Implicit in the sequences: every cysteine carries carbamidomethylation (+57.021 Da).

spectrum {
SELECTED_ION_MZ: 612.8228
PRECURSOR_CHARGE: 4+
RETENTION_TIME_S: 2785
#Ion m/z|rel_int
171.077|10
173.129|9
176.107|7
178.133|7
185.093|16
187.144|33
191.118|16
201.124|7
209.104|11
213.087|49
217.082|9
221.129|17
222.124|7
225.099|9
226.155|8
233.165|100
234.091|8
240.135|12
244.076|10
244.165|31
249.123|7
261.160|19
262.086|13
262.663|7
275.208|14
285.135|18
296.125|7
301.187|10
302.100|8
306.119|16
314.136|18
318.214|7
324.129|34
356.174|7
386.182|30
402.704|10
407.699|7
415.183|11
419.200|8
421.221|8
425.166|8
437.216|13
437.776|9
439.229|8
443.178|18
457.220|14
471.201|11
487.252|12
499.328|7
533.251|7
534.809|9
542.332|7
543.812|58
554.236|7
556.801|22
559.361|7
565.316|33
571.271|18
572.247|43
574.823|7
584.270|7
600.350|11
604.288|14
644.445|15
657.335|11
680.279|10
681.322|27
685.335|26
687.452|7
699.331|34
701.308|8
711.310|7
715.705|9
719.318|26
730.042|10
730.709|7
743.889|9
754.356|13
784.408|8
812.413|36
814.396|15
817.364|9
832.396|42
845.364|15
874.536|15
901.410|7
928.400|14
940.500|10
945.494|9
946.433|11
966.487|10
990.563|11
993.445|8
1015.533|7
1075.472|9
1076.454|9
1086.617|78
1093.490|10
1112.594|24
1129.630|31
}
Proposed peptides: no reliable match
Observed mass: 2447.262 Da

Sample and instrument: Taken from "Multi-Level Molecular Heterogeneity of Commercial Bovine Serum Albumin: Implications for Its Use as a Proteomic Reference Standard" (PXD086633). The sample analysed here came from Bos taurus. Conditions of this sample: material: commercial serum albumin preparation; commercial source: VWR; extract: reduced, carbamidomethylated, trypsin digest. Cleavage enzyme: trypsin. For these measurements the instrument was Q Exactive and fragmentation was done by HCD.